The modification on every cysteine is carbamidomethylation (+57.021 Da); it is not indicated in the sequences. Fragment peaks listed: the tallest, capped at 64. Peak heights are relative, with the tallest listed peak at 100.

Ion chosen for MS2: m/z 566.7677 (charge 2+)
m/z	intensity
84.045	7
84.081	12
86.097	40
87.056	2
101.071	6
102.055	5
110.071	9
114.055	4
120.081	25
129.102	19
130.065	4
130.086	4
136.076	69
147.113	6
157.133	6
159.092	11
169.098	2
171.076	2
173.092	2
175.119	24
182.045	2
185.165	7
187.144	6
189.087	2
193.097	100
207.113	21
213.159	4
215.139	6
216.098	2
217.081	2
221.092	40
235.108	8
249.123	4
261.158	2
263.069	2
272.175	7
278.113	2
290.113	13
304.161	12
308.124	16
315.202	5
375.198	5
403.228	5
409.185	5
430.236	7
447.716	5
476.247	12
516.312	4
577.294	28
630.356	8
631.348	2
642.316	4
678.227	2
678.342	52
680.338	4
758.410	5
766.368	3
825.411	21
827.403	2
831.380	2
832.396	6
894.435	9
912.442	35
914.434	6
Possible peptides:
  GYSFTTTAER [confident]
Elemental formula: C49H73N13O18 | Calculated monoisotopic mass: 1131.5197 Da | Error: +1.1 ppm | Precursor neutral mass: 1131.521 Da | Order not fixed by the main ion series: G1-Y2
Fragment ions: 84.045 = imm E-H2O, 102.055 = imm E, 120.081 = imm F, 136.076 = imm Y, 173.092 = int TA, 175.119 = y1, 193.097 = a2, 207.113 = int SF-CO, 221.092 = b2, 235.108 = int SF, 249.123 = int FT, 290.113 = b3-H2O, 304.161 = y2, 308.124 = b3, 375.198 = y3, 447.716 = y8-H2O++, 476.247 = y4, 577.294 = y5, 678.342 = y6, 825.411 = y7, 894.435 = y8-H2O, 912.442 = y8

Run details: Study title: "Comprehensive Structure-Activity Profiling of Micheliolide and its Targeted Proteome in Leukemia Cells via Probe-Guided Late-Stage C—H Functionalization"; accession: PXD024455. The sample derives from Homo sapiens. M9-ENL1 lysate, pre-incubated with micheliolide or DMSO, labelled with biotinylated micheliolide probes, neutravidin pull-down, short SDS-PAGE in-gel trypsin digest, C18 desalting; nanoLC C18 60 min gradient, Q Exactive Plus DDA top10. Protein digestion was performed with trypsin. Acquisition: HCD on Q Exactive Plus.